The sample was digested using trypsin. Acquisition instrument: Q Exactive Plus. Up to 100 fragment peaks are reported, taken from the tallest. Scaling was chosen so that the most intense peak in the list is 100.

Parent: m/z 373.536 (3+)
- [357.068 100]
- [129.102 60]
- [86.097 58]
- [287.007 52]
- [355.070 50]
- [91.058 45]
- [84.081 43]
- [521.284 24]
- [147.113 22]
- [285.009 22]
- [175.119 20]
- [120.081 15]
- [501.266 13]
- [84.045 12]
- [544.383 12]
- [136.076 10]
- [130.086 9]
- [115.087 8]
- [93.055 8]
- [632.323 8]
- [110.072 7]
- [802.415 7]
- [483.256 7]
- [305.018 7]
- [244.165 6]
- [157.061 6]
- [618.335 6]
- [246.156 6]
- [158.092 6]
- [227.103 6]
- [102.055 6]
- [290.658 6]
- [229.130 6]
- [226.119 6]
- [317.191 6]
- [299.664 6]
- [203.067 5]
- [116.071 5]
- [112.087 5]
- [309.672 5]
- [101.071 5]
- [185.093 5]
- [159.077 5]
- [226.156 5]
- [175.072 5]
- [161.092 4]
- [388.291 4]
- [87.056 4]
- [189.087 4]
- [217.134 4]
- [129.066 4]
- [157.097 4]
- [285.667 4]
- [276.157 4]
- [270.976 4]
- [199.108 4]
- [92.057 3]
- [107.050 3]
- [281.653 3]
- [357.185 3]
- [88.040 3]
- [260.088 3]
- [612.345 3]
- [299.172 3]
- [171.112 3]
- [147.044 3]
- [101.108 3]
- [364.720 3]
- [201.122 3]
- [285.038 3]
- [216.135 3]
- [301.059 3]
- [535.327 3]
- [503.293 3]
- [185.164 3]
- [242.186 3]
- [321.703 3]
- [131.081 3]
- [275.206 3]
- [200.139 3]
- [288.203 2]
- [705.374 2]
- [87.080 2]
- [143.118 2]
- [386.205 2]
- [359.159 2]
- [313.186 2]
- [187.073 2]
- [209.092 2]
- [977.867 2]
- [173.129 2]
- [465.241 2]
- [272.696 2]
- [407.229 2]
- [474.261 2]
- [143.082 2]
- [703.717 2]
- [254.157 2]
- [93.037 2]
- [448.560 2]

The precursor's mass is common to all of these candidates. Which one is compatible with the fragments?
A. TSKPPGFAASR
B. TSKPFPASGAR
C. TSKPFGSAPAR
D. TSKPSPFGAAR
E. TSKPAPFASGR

Option D, TSKPSPFGAAR.

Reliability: 99%
Annotated peaks: Imm-K-17 = 84.081; y5 = 521.284; y1 = 175.119; Imm-F = 120.081; b5 = 501.266; b8 = 802.415; b5-18 = 483.256; y6 = 618.335; y2 = 246.156; y1-17 = 158.092; b6-18^2 = 290.658; y2-17 = 229.130; y3 = 317.191; b6^2 = 299.664; Imm-R-17 = 112.087; y6^2 = 309.672; a2 = 161.092; b2 = 189.087; b4-17^2 = 199.108; y4-17 = 357.185; b3-18 = 299.172; Imm-K = 101.108; y7 = 705.374